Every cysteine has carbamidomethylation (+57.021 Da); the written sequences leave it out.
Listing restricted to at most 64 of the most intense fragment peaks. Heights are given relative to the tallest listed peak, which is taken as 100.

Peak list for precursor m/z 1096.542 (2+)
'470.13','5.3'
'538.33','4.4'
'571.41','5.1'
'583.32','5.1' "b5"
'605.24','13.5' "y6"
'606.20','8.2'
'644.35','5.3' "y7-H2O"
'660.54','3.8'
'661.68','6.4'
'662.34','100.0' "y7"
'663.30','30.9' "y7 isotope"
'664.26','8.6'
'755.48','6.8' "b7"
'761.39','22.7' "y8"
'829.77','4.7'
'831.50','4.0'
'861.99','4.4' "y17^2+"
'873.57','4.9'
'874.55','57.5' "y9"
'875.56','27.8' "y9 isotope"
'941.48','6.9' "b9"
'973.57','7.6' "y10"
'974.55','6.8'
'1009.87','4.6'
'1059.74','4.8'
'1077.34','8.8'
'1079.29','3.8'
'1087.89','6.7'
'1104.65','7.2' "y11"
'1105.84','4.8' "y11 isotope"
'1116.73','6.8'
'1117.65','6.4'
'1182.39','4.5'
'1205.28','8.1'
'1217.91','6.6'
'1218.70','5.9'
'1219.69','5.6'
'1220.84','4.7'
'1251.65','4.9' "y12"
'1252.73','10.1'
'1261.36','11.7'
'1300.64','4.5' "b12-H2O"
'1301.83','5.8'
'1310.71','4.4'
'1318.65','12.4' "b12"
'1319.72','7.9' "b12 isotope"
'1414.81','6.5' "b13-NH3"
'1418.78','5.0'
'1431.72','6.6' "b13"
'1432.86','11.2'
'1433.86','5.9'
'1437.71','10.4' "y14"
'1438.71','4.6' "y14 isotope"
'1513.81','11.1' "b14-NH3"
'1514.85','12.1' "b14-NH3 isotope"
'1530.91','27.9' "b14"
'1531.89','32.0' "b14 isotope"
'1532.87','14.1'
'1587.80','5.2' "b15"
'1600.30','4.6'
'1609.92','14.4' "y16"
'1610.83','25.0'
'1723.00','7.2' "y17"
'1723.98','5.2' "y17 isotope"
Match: LNLEIGDGEFMVLVGPSGCGK (high)
PTMs: only the fixed ones
Calculated mass: 2191.0653 Da
Matched intensity: 67%
Backbone bonds with an ion: 10 of 20

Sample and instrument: The specimen is from Cutibacterium granulosum DSM 20700. Digestion enzyme: trypsin. MS instrument: Orbitrap Fusion Lumos | fragmentation: CID. Low-resolution MS/MS; allow 0.5 m/z on fragment masses.